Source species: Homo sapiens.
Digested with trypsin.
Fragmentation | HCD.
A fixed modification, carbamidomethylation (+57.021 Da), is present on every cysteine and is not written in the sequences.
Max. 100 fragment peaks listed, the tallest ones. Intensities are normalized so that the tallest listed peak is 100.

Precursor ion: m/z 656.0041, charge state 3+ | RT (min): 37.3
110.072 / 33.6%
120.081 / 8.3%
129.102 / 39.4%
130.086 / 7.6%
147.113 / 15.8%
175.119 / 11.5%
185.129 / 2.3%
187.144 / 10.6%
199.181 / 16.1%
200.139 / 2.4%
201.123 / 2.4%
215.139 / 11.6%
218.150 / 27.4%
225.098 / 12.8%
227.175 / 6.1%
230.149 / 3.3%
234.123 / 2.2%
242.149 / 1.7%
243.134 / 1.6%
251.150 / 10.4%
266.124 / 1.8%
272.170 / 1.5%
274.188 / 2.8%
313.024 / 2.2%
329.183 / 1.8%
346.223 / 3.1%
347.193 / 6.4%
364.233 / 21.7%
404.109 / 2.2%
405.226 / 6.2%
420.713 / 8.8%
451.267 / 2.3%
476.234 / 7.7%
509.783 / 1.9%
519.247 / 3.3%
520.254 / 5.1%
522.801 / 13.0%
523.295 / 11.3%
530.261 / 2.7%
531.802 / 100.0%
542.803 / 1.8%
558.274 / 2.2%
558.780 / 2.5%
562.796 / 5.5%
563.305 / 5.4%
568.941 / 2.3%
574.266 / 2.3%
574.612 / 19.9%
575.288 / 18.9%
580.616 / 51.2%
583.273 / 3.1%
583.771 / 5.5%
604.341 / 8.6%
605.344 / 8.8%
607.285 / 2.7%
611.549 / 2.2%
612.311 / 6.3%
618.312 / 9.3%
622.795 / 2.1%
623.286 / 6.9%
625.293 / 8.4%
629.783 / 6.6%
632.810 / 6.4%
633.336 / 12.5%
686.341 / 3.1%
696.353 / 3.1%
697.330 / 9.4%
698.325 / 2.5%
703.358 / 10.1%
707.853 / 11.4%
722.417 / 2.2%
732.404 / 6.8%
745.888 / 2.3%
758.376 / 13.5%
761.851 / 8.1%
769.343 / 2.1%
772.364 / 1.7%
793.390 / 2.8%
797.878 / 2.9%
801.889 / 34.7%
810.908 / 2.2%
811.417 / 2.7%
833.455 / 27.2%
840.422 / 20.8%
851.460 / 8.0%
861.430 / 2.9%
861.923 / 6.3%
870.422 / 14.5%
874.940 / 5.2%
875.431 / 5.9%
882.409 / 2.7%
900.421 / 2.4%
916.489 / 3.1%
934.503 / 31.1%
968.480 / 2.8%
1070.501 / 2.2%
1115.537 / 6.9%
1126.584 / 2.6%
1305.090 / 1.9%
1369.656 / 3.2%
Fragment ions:
mz,ion
147.113,y1 +K
218.150,y2 +A
347.193,y3 +E
476.234,y4 +E
703.358,y6 +QV
840.422,y7 +H
420.713,y7 2+
968.480,y8 +Q
1115.537,y9 +F
558.274,y9 2+
622.795,y10 2+ +E
707.853,y12 2+ +GL
758.376,y13 2+ +T
801.889,y14 2+ +S
870.422,y15 2+ +H
580.616,y15 3+
618.312,y16 3+ +L
227.175,b2 +IL
364.233,b3 +H
451.267,b4 +S
722.417,b7 +TGL
851.460,b8 +E
1126.584,b10 +FQ
696.353,b12 2+ +HQ
745.888,b13 2+ +V
874.940,b15 2+ +EE
129.102,y1-H2O
130.086,y1-NH3
200.139,y2-H2O
201.123,y2-NH3
329.183,y3-H2O
686.341,y6-NH3
793.390,y14-NH3 2+
861.430,y15-H2O 2+
346.223,b3-H2O
833.455,b8-H2O
199.181,a2
110.072,imm. H
120.081,imm. F
558.780,y9 2+ isotope
Proposed peptides:
1) ILHSTGLEFQHQVEEAK (near certain, 99%)
Mods: none
Monoisotopic mass: 1964.9956 Da
Bond coverage: 15 of 16
Source protein: Gamma-tubulin complex component 5 (TUBGCP5, Q96RT8)
Position in protein: 905-921
Protein's organism: Homo sapiens
Observed mass: 1964.990 Da